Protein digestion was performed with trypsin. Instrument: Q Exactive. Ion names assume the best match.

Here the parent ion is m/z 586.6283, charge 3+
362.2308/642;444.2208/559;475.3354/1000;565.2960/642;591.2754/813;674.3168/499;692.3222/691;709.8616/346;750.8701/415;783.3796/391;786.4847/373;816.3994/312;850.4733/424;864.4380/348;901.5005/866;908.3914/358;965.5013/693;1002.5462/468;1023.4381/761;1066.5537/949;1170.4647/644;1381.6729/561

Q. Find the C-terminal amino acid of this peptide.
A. Lysine [K].

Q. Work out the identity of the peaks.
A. y(9) (1066.5537) | y(8)-CH4SO (901.5005) | b(5) (591.2754) | b(9) (1023.4381) | y(8) (965.5013) | b(6) (692.3222) | b(10) (1170.4647) | precursor-CH4SO 3+ (565.2960) | b(6)-H2O (674.3168) | y(9)-CH4SO (1002.5462) | y(7) (850.4733) | y(13) 2+ (750.8701) | b(8) (908.3914)

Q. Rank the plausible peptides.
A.
- KEADFTTDDM[+15.9949]ILSKK - almost certain

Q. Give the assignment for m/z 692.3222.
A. mz=692.3222; ion=b(6); description=the first 6 residues (KEADFT), charge 1+

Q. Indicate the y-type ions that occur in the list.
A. y7, y8, y9 and y13.

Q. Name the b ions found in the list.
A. b5, b6, b8, b9 and b10.